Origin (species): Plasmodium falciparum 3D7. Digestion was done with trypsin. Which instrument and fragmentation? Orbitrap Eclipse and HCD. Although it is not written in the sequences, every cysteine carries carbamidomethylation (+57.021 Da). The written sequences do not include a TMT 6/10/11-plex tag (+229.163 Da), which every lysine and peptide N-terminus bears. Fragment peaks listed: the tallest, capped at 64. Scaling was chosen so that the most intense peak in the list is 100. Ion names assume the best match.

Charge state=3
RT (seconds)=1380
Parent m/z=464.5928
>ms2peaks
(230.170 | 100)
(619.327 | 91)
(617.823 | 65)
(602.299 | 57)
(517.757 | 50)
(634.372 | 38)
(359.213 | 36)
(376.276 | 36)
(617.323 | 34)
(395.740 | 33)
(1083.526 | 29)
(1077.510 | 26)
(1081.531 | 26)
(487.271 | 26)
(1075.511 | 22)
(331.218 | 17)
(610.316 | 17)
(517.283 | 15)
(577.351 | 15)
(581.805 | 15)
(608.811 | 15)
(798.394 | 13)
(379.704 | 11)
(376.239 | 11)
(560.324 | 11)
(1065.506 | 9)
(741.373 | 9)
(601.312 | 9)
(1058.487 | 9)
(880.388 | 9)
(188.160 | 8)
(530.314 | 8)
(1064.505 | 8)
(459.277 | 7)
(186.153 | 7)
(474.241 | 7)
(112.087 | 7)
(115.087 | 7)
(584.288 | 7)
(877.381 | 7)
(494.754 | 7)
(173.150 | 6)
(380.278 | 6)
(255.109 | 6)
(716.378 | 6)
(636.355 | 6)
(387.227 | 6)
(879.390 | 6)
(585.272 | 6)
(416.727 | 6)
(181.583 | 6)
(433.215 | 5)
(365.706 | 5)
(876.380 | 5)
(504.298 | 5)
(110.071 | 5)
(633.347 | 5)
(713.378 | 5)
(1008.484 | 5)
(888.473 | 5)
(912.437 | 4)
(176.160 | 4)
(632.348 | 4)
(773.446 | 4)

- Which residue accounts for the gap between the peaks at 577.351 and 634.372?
  The match is glycine (G): gap 57.021, residue mass 57.021.

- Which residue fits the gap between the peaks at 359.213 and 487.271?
  Here the gap is 128.058, a match for glutamine (Q) with its residue mass of 128.059.

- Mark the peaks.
  112.087	immonium R-NH3
230.170	whole tag
331.218	a1
359.213	b1
376.276	y1
379.704	b4++
387.227	y5-NH3++
395.740	y5++
459.277	a2
487.271	b2
517.283	y7++
560.324	y3-NH3
577.351	y3
584.288	b3-H2O
585.272	b3-NH3
602.299	b3
634.372	y4
741.373	b4-NH3
773.446	y5-NH3
798.394	b5-NH3
888.473	y6-NH3
912.437	b6-NH3

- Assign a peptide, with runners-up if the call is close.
  EQDRGNSK
ID confidence: 99%